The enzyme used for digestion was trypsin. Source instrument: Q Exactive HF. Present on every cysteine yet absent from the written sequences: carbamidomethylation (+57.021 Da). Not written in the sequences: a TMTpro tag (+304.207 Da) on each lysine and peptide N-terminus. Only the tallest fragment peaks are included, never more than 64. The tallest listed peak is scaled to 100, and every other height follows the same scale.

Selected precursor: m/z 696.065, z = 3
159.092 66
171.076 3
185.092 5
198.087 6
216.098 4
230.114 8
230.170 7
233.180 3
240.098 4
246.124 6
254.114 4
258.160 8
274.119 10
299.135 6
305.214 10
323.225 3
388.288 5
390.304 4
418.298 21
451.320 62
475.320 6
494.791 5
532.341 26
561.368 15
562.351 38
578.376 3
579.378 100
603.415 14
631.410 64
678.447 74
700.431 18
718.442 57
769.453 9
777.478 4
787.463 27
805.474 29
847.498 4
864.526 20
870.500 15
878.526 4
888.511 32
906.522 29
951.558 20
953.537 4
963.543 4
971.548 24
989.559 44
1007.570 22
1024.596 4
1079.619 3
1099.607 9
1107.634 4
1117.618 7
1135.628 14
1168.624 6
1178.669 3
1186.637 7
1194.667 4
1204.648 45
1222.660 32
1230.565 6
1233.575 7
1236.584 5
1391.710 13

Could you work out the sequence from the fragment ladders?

At charge 3+, a precursor m/z of 696.065 gives a neutral mass of 2085.173 Da.

From the C-terminus, the y series, with water plus one proton (19.018) as its origin:
y1 451.320: +432.302 = K(+304.21)
y2 579.378: +128.058 = Q
y3 678.447: +99.069 = V
y4 864.526: +186.079 = W
y5 951.558: +87.032 = S
y6 1079.619: +128.061 = Q
Step from the final y ion to the whole peptide (MH+): 1006.56 = a gap, not read here

The b-ion series, read from the N-terminus, with a start of 1.007 (one proton):
b1 418.298: +417.291 = L/I with the terminal +304.21
b2 475.320: +57.022 = G
b3 532.341: +57.021 = G
b4 631.410: +99.069 = V
b5 718.442: +87.032 = S
b6 805.474: +87.032 = S
b7 906.522: +101.048 = T
b8 1007.570: +101.048 = T
b9 1135.628: +128.058 = Q
b10 1222.660: +87.032 = S

Answer: the peptide is IGGVSSTTQSWVQK, with calculated mass 2085.172 Da. Caveat: nothing in these steps tells L from I.

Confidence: 99%
Fragment annotation:
mz,ion
159.09,Imm-W
198.09,internal QS-H2O
216.10,internal QS
230.11,internal TQ
246.12,internal SW-CO
274.12,internal SW
305.21,whole tag
390.30,a_1
418.30,b_1
451.32,y_1
475.32,b_2
532.34,b_3
561.37,y_2-H2O
562.35,y_2-NH3
579.38,y_2
603.42,a_4
631.41,b_4
678.45,y_3
700.43,b_5-H2O
718.44,b_5
777.48,a_6
787.46,b_6-H2O
805.47,b_6
847.50,y_4-NH3
864.53,y_4
878.53,a_7
888.51,b_7-H2O
906.52,b_7
951.56,y_5
989.56,b_8-H2O
1007.57,b_8
1079.62,y_6
1107.63,a_9
1117.62,b_9-H2O
1135.63,b_9
1194.67,a_10
1204.65,b_10-H2O
1222.66,b_10
1391.71,b_11-NH3